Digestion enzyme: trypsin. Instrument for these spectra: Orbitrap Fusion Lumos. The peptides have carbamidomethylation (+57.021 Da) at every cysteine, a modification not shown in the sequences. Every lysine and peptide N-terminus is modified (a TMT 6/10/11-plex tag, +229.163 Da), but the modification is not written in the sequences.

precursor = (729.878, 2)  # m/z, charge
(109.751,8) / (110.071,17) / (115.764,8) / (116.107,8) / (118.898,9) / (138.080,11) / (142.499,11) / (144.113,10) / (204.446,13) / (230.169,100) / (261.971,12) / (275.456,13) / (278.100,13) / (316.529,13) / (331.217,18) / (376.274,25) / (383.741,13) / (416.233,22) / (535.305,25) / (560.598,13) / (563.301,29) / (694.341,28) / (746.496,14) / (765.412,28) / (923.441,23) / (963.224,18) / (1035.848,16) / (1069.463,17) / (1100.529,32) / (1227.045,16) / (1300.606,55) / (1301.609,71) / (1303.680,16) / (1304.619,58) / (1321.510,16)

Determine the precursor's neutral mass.
1457.741 Da, which is the difference m/z − 1.00728 multiplied by 2.

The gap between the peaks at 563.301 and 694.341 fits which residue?
Gap: 131.040 | Match: methionine (M) | Residue mass: 131.040

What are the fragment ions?
230.169 = tag ion, 331.217 = a1, 376.274 = y1, 416.233 = b2, 535.305 = a3, 563.301 = b3, 694.341 = b4, 765.412 = y5, 923.441 = b7, 1100.529 = y8

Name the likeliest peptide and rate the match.
EGFMGTACK
Match probability: 99%

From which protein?
Tenascin C (TNC, A0ABI7X4E5), residues 551 to 559.

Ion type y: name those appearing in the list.
y1, y5 and y8.

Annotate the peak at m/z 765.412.
m/z 765.412 is due to y5, that is, the last 5 residues (GTACK), charge 1+.

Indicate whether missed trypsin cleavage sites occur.
It has none.